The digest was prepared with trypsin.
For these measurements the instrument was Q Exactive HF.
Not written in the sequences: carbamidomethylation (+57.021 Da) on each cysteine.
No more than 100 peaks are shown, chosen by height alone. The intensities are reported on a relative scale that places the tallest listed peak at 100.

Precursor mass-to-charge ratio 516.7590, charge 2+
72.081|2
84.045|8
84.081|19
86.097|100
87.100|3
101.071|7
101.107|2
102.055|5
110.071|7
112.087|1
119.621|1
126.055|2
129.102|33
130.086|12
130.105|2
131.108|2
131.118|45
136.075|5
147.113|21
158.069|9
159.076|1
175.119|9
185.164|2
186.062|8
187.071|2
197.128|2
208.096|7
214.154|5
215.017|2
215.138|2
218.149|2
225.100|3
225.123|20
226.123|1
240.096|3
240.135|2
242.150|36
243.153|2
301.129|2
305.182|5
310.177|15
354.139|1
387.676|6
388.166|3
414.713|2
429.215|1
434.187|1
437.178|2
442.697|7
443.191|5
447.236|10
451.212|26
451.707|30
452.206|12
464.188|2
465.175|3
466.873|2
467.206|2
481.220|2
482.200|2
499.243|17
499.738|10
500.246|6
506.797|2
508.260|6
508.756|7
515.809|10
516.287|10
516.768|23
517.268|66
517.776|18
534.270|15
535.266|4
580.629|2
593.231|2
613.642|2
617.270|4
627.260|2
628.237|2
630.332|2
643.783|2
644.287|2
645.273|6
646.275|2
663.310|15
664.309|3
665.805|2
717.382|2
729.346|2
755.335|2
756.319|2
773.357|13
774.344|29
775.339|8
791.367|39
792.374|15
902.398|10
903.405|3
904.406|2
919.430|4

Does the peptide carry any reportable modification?
No, none.

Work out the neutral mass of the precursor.
Neutral mass = 2 × (m/z − 1.00728) = 1031.503 Da.

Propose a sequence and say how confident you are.
LQQESHYK, probability 99%

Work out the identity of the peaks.
imm(E-H2O) (84.045); imm(K-NH3) (84.081); imm(L/I) (86.097); imm(L/I) M+1 (87.100); imm(Q) (101.071); imm(K) (101.107); imm(E) (102.055); imm(H) (110.071); y1-H2O (129.102); y1-NH3 (130.086); y1-H2O M+1 (130.105); imm(Y) (136.075); y1 (147.113); a2 (214.154); SH internal (225.100); b2-NH3 (225.123); b2 (242.150); b2 M+1 (243.153); HY internal (301.129); y2 (310.177); ESH internal (354.139); y6-NH3^2 (387.676); y3 (447.236); y7-H2O^2 (451.212); y7-NH3^2 (451.707); y7-NH3^2 M+1 (452.206); QESH internal (482.200); b4 (499.243); b4 M+1 (500.246); y4 (534.270); y5 (663.310); y5 M+1 (664.309); y6-H2O (773.357); y6-NH3 (774.344); y6 (791.367); y6 M+1 (792.374); y7-NH3 (902.398); y7-NH3 M+1 (903.405); y7-NH3 M+2 (904.406); y7 (919.430)

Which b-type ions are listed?
b2 and b4.